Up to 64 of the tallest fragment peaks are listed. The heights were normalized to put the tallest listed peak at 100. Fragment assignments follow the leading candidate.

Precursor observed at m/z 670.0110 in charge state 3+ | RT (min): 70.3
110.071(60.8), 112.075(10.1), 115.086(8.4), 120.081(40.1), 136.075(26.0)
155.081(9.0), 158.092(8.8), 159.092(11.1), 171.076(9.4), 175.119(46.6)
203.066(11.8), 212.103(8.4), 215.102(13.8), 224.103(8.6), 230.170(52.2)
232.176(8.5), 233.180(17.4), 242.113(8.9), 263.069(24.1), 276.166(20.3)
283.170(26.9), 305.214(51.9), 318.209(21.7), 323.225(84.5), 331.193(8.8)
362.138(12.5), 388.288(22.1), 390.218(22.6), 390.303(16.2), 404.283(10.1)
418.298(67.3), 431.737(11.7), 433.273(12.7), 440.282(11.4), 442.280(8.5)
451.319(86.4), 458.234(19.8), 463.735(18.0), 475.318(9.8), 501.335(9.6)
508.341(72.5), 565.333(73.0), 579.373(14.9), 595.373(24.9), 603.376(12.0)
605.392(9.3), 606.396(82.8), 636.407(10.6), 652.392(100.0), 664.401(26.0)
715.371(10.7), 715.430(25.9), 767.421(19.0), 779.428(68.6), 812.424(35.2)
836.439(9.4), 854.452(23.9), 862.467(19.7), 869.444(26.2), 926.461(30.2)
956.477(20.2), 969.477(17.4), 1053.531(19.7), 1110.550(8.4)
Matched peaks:
* 305.214 = cleaved tag
* 362.138 = int M(ox)VD
* 390.303 = a1+
* 418.298 = b1+
* 451.319 = y1+
* 501.335 = b2-CH4SO+
* 508.341 = y2+
* 565.333 = b2+
* 595.373 = y3+
* 636.407 = a3+
* 652.392 = y4+
* 664.401 = b3+
* 715.430 = b4-CH4SO+
* 767.421 = y5+
* 779.428 = b4+
* 836.439 = y6-H2O+
* 854.452 = y6+
* 862.467 = b5-CH4SO+
* 926.461 = b5+
* 969.477 = y7+
Proposed sequence: (tmtpro)-IM(ox)VDM(ox)LDSDGSGK(tmtpro)
Confidence: firm, 99%
PTMs: a TMTpro tag on the N-terminus, oxidation on M2, oxidation on M5 and a TMTpro tag on K13
Calculated monoisotopic mass: 2007.0150 Da
Error: -1.9 ppm
Cleavages seen: 12 of 12
Protein's organism: Homo sapiens
Residues the ladder does not order: none

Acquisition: Sample species: Homo sapiens. The peptides result from digestion with trypsin. How were the spectra acquired? On Orbitrap Exploris 480, using HCD.